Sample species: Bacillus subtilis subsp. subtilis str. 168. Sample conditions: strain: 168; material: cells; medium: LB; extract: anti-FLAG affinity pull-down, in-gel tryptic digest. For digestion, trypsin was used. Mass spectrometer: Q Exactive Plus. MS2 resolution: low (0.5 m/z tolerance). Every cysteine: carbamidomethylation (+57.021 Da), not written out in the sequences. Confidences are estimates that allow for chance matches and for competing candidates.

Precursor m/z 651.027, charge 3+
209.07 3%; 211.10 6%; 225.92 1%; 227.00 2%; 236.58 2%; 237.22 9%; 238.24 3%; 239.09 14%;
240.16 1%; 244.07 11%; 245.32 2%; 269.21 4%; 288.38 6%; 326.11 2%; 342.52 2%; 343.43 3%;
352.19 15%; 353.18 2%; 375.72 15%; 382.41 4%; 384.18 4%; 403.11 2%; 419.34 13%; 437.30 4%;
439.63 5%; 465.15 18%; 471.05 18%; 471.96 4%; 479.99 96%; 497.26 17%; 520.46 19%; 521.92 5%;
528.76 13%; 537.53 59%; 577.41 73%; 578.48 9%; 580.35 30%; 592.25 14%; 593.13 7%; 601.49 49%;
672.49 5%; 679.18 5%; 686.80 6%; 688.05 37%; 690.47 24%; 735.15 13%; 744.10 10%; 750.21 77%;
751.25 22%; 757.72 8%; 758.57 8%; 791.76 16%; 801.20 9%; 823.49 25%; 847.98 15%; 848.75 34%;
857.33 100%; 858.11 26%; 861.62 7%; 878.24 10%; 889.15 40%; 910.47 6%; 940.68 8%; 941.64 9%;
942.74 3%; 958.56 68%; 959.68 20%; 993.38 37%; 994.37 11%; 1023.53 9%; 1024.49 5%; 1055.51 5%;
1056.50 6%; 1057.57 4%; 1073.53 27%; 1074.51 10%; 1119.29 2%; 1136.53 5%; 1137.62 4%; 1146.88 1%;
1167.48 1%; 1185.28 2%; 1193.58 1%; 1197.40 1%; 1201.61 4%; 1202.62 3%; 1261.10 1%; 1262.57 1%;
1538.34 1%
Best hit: (+26)-VLLIDAVQDPGNLGTMIR (good)
Theoretical neutral mass: 1950.0608 Da | Bond coverage: 13 of 17 | Source protein: 23S rRNA (guanosine(2553)-2'-O)-methyltransferase RlmP (rlmP, P94538) | Location: 106-123 | Precursor neutral mass: 1950.059 Da | Order taken from the database: V1-L2, A6-V7, P10-N12
Annotated peaks: 288.38 = y2, 419.34 = y3, 520.46 = y4, 577.41 = y5, 690.47 = y6, 958.56 = y9, 479.99 = y9++, 1073.53 = y10, 537.53 = y10++, 1201.61 = y11, 601.49 = y11++, 744.10 = y14++, 857.33 = y16++, 239.09 = b2, 352.19 = b3, 465.15 = b4, 580.35 = b5, 750.21 = b7, 375.72 = b7++, 993.38 = b9, 497.26 = b9++, 688.05 = b13++, 889.15 = b17++, 672.49 = y6-H2O, 1055.51 = y10-H2O, 1056.50 = y10-NH3, 592.25 = y11-H2O++, 847.98 = y16-H2O++, 823.49 = b16-H2O++, 211.10 = a2, 437.30 = a4, 528.76 = y10-NH3++ or y10-H2O++, 353.18 = b3 isotope, 578.48 = y5 isotope, 751.25 = b7 isotope, 959.68 = y9 isotope, 994.37 = b9 isotope, 1057.57 = y10-NH3 isotope, 1074.51 = y10 isotope, 1202.62 = y11 isotope